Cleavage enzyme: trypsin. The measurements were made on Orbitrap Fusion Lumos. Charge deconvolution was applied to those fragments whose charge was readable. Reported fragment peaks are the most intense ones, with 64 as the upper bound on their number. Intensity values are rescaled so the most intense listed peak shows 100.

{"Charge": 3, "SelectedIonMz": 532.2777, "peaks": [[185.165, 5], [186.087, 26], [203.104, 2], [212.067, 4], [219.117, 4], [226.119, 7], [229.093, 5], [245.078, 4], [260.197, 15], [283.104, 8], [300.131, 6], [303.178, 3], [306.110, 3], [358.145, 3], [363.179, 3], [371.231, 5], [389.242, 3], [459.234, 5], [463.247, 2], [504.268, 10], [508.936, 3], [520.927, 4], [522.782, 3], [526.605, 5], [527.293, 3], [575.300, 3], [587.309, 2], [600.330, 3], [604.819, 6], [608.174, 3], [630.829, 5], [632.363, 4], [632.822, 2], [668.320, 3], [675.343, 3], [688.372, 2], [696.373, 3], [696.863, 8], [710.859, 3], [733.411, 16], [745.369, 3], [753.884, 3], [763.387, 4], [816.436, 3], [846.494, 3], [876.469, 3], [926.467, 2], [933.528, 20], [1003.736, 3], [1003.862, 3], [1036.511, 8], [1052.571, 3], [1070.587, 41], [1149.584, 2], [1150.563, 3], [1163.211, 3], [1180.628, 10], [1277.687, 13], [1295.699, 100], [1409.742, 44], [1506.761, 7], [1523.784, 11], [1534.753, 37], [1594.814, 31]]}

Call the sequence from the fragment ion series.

The precursor ion at m/z 532.2777 carries charge 3+, so its neutral mass is 1593.811 Da.

y series, reading in from the C-terminus, initial value water plus a proton (19.018):
y2 260.197: +241.179 = a mass that would fit K + L/I
y3 389.242: +129.045 = E
y4 504.268: +115.026 = D
y5 632.363: +128.095 = K
y6 733.411: +101.048 = T
y7 846.494: +113.083 = L/I
y8 933.528: +87.034 = S
y9 1070.587: +137.059 = H
y11 1295.699: +225.112 = a mass that would fit P + Q
y12 1409.742: +114.043 = N
y13 1523.784: +114.042 = N
Interval from the last y ion to the full peptide (MH+): 71.03 = A

b-ion series, N-terminus onward, starting at 1.007 (a proton):
b2 186.087: +185.080 = a mass that would fit A + N, or G + Q
b3 300.131: +114.044 = N

Result: ANN[225.112]HSLTKDE[241.179], incomplete where a mass is shown. Any L could be I.

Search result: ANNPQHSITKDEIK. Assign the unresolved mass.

Gap 225.112 -> PQ (225.111)
Gap 241.179 -> IK (241.179)
The peptide's calculated mass is 1593.811 Da.

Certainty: 99%
Fragment annotation: 260.20 y2 +IK; 389.24 y3 +E; 504.27 y4 +D; 632.36 y5 +K; 733.41 y6 +T; 846.49 y7 +I; 933.53 y8 +S; 1070.59 y9 +H; 1295.70 y11 +PQ; 1409.74 y12 +N; 1523.78 y13 +N; 186.09 b2 +AN; 300.13 b3 +N; 668.32 b12++; 371.23 y3-H2O; 1052.57 y9-H2O; 1180.63 y10-H2O; 1277.69 y11-H2O; 696.37 y12-H2O++; 696.86 y12-NH3++; 1506.76 y13-NH3; 753.88 y13-NH3++; 283.10 b3-NH3; 526.61 precursor-NH3+++; 1594.81 precursor; 226.12 int(PQ); 229.09 int(NN); 245.08 int(DE); 363.18 int(PQH)